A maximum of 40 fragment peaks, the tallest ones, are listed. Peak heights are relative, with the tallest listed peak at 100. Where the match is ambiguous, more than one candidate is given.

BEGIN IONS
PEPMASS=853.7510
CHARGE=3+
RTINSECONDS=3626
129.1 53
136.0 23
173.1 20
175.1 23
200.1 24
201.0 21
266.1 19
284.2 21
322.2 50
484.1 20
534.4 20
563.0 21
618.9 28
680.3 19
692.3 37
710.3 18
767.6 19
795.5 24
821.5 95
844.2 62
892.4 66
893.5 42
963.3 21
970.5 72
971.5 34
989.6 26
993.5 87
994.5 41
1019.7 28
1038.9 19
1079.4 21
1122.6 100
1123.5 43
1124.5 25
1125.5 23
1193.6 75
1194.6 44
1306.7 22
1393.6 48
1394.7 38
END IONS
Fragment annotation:
175.1: y1
692.3: y6
821.5: y7
892.4: y8
993.5: y9
1122.6: y10
1193.6: y11
1306.7: y12
1393.6: y13
795.5: y15++
970.5: b10
534.4: b11++
893.5: y8 13C
971.5: b10 13C
994.5: y9 13C
1123.5: y10 13C
1194.6: y11 13C
1394.7: y13 13C
First choice: GTEAKPGQSNPVSIAETAETCIAER (90%)
Modified residues: none | Chemical formula: C105H175N31O41S | Calculated monoisotopic mass: 2558.2282 Da | Protein's organism: Mus musculus | Stretches of unproven order: G1-N10, T20-E24

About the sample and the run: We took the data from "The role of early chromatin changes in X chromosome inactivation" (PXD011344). Origin (species): Mus musculus. Sample conditions: strain: TX1072 female embryonic stem cell line or derived clone; material: embryonic stem cell nuclear extract; extract: anti-FLAG immunoprecipitation, on-bead digest. Proteins were subjected to digestion with trypsin. Note that the data were acquired on Orbitrap Fusion with HCD fragmentation. Expect fragment mass errors of up to 0.5 m/z.